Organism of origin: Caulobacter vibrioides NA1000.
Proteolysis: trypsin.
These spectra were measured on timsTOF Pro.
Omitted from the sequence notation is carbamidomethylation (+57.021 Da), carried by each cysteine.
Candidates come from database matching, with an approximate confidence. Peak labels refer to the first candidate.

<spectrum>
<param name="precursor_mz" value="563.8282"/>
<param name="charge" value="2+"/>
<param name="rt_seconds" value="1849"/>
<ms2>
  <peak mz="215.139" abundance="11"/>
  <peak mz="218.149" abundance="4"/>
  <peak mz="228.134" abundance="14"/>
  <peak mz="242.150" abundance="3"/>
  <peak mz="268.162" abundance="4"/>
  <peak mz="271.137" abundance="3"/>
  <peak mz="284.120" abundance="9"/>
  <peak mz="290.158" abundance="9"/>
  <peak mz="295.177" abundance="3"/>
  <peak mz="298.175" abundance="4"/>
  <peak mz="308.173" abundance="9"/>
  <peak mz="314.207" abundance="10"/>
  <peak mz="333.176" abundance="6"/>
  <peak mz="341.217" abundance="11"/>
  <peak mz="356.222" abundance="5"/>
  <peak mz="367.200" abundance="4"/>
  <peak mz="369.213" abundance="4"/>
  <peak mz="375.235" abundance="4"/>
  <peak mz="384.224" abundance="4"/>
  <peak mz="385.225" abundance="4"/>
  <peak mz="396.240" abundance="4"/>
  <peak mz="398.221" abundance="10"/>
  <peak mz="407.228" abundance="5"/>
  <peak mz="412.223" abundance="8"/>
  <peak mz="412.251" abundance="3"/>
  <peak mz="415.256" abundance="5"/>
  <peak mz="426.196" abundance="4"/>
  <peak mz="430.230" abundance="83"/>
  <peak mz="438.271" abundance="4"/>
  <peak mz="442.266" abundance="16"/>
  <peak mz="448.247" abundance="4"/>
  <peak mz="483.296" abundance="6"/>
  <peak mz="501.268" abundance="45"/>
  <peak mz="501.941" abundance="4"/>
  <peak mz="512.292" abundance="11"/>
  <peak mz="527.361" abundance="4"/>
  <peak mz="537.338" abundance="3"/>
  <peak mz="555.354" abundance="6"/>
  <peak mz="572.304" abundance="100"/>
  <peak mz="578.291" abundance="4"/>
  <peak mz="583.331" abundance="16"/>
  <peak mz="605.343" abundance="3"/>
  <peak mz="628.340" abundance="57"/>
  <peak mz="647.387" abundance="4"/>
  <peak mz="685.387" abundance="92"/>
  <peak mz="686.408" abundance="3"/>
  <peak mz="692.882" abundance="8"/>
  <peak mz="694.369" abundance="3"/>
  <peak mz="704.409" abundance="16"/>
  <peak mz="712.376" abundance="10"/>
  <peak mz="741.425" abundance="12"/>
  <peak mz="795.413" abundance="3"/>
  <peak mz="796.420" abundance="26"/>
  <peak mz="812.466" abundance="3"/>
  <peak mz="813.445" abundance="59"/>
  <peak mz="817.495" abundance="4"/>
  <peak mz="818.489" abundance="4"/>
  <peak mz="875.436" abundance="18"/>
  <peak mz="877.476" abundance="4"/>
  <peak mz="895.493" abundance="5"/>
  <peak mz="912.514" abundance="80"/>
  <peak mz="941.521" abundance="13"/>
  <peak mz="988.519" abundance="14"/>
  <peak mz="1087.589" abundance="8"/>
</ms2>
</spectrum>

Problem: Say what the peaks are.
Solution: y2 at 218.149, y3 at 333.176, y4 at 430.230, y5 at 501.268, y6 at 572.304, y7 at 685.387, y8 at 813.445, y8(2+) at 407.228, y9 at 912.514, b2 at 215.139, b3 at 314.207, b4 at 442.266, b5 at 555.354, y4-H2O at 412.223, y8-NH3 at 796.420, y8-H2O(2+) at 398.221, y9-NH3 at 895.493, y9-NH3(2+) at 448.247, b5-H2O at 537.338, int. VQ at 228.134, int. QI at 242.150, int. IVQ at 341.217, int. QIAA at 384.224

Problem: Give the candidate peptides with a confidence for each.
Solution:
#1 TIVQIAAPDAK, confident
Apparently also in the isolation window: AVHPTVVLYEAHSIR, charge 3, m/z 564.65; its peaks: b3 at 308.173, y3 at 375.235, y4 at 512.292, y5 at 583.331, b6 at 605.343, b7 at 704.409, y6 at 712.376, b8 at 817.495, y7 at 875.436, y8 at 988.519, y9 at 1087.589